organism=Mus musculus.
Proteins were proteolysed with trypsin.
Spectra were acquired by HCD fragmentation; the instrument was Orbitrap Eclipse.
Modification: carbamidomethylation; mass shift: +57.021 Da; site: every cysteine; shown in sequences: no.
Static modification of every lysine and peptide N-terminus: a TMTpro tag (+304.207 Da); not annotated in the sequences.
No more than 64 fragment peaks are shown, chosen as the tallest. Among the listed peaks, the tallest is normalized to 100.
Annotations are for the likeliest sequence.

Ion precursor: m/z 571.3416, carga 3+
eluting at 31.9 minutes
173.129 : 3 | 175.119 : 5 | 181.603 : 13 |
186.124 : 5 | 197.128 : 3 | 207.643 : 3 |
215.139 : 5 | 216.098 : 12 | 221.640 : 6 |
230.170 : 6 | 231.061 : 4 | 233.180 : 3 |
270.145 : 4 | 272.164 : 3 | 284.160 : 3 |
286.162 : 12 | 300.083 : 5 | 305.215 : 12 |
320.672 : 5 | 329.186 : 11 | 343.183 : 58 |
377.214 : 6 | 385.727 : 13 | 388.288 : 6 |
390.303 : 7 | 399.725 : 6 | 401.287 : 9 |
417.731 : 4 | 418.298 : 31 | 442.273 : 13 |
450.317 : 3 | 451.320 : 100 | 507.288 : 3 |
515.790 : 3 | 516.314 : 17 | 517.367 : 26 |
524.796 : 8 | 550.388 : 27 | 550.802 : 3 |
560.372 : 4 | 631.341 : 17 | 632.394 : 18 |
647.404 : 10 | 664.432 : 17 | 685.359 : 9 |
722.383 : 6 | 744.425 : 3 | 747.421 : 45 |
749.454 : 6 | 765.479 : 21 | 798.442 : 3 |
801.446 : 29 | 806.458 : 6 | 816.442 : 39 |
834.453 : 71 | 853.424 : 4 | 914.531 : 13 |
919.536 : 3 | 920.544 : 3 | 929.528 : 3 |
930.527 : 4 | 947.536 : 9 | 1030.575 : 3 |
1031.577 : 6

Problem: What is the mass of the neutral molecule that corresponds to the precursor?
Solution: 1711.003 Da = 3 × (m/z − 1.00728).

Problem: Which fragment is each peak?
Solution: 451.320 = y1+, 550.388 = y2+, 664.432 = y3+, 765.479 = y4+, 418.298 = b1+, 517.367 = b2+, 632.394 = b3+, 747.421 = b4+, 834.453 = b5+, 947.536 = b6+, 647.404 = y3-NH3+, 816.442 = b5-H2O+, 929.528 = b6-H2O+, 1030.575 = b7-H2O+, 390.303 = a1+, 806.458 = a5+, 919.536 = a6+, 197.128 = internal IT-H2O, 215.139 = internal IT, 216.098 = internal TN, 231.061 = internal DD, 305.215 = tag ion, 920.544 = a6+ isotope, 930.527 = b6-H2O+ isotope

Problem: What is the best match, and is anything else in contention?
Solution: LVDDSITNVK
Confidence in the match: 99%

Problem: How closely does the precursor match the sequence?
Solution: m/z (calc) = 571.3410; error = +1.0 ppm.

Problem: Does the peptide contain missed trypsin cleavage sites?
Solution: Zero.

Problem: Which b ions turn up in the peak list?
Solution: b1, b2, b3, b4, b5 and b6.